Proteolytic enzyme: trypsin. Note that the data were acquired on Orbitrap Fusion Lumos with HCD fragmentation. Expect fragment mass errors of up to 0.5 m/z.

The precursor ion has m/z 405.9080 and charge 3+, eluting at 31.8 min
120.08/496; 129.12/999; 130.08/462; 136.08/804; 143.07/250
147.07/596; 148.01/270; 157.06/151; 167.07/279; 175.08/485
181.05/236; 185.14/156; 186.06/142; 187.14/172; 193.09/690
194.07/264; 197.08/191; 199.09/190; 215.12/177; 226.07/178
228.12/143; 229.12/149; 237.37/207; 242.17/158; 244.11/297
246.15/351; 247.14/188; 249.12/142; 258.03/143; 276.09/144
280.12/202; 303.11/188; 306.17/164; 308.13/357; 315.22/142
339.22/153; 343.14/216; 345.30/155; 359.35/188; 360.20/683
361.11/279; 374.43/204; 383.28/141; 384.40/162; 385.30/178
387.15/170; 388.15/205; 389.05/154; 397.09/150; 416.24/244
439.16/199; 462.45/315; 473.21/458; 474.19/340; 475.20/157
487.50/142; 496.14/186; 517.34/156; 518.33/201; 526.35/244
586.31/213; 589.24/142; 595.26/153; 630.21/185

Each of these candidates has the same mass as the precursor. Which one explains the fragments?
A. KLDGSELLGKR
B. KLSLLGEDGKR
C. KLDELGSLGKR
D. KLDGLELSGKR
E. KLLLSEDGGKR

A, peptide KLDGSELLGKR.

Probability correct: 0.98
Fragment annotation:
y1: 175.08
y2: 303.11
y3: 360.20
y4: 473.21
y5: 586.31
b2: 242.17
b6: 630.21